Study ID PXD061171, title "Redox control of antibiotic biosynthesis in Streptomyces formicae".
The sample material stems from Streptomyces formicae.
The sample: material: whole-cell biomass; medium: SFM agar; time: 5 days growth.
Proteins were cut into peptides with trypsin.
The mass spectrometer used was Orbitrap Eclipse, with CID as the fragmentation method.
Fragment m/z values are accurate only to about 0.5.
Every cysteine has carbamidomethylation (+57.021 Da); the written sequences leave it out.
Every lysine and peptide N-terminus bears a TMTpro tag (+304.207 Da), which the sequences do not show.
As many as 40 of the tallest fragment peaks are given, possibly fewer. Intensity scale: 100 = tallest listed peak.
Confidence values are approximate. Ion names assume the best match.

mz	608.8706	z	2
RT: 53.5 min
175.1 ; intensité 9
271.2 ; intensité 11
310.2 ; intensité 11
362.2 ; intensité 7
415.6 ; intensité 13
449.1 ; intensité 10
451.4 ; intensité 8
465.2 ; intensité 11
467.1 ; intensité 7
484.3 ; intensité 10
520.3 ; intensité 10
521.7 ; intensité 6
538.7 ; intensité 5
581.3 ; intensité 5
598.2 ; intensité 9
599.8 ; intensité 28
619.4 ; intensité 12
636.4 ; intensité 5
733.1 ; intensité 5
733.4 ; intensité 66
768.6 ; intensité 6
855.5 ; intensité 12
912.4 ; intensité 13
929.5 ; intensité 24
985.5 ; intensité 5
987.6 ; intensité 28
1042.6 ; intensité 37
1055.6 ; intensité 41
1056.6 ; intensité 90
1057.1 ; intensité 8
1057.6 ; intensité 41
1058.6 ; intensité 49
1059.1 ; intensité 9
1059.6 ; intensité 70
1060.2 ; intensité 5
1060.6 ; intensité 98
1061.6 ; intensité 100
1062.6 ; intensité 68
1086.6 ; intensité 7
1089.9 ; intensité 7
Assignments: [(175.1, "y1"), (271.2, "y2-NH3"), (362.2, "b1"), (449.1, "b2"), (467.1, "y4-NH3"), (484.3, "y4"), (520.3, "b3"), (581.3, "y5-NH3"), (598.2, "y5"), (599.8, "p-H2O^2"), (619.4, "b4"), (733.4, "b5"), (768.6, "y7"), (855.5, "y8"), (912.4, "b7-NH3"), (929.5, "b7"), (1042.6, "b8")]
Possible sequences:
- GSAVNPVLR | confident, 99%
PTMs: only the fixed ones; Calculated monoisotopic mass: 1215.7260 Da; Explained intensity: 28%; Bonds covered: 7 of 8